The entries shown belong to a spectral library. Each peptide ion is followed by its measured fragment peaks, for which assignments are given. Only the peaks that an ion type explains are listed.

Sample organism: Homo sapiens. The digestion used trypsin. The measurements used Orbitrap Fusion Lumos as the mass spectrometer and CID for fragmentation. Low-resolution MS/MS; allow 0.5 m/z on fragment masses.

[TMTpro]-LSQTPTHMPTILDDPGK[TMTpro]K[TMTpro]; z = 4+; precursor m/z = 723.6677
519.45 (100) (y4^2+)
846.68 (95) (y10^2+)
928.21 (56) (b14^2+)
535.49 (40) (b7^2+)
600.98 (38) (b8^2+)
912.23 (30) (y11^2+)
526.42 (15) (y9-18^3+ or b7-18^2+)
870.60 (13) (b13^2+)
577.05 (11) (y5^2+)
690.82 (9) (b10-18^2+ or y7^2+)
932.52 (7) (b6)
734.36 (5) (b4)
1037.61 (4) (y4)
1200.59 (4) (b8)
451.35 (4) (y1)
813.00 (4) (b12^2+)
1069.55 (3) (b7)
756.49 (3) (b11^2+)
1038.72 (2) (y4 M+1)
Certainty: near certain

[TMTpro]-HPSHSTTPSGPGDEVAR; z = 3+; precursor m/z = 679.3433
984.48 (100) (y10)
985.43 (38) (y10 M+1)
608.35 (23) (b3-18)
442.21 (22) (b1)
705.94 (22) (y14^2+)
425.80 (16) (b5^2+)
1186.54 (15) (y12)
619.05 (11) (b9^2+)
626.35 (11) (b3)
782.11 (11) (b13^2+)
637.64 (9) (y13^2+)
Certainty: near certain